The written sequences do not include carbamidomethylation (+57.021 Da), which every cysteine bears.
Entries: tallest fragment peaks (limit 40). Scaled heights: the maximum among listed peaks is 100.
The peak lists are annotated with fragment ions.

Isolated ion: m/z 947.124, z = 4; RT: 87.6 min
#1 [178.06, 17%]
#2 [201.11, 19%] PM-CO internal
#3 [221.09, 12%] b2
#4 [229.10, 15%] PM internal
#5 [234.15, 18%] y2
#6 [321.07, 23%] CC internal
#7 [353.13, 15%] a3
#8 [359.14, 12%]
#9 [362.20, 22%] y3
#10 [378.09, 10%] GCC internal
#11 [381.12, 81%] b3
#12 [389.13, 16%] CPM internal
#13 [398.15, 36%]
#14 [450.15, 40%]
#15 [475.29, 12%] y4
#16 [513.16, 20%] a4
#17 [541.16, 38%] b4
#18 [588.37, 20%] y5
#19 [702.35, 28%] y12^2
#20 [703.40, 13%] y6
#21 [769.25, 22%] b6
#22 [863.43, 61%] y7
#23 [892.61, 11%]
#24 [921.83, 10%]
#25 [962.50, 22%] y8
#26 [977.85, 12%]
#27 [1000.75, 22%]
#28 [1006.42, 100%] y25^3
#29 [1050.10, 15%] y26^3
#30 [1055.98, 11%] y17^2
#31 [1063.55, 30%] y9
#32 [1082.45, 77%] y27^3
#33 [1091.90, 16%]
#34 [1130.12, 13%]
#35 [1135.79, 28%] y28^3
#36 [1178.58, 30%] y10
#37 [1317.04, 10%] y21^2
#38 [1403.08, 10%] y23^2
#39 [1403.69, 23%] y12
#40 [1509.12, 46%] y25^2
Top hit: YGCCPMPN[+0.9840]ATCCSDHLHCCPQDTVCDLIQSK
Assignment confidence: highly likely
Mods: deamidation on N8 | Explained intensity: 82% | Bonds covered: 18 of 30 | Species: Homo sapiens | Observed mass: 3784.467 Da | Residues whose order the peaks leave open: Y1-G2, P7-N8, A9-T10, C11-D14, H15-C19, P20-Q21, S30-K31

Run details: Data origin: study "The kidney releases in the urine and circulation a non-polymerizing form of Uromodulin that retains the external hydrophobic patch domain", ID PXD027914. The biological source of the sample is Homo sapiens. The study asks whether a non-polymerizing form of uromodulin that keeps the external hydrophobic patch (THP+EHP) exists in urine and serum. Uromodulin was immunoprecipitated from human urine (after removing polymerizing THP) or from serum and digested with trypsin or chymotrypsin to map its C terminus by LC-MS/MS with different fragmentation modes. Sample conditions: method: Orbitrap Fusion Lumos, trypsin digest, EThcD. The peptides result from digestion with trypsin. Fragmentation mode: HCD.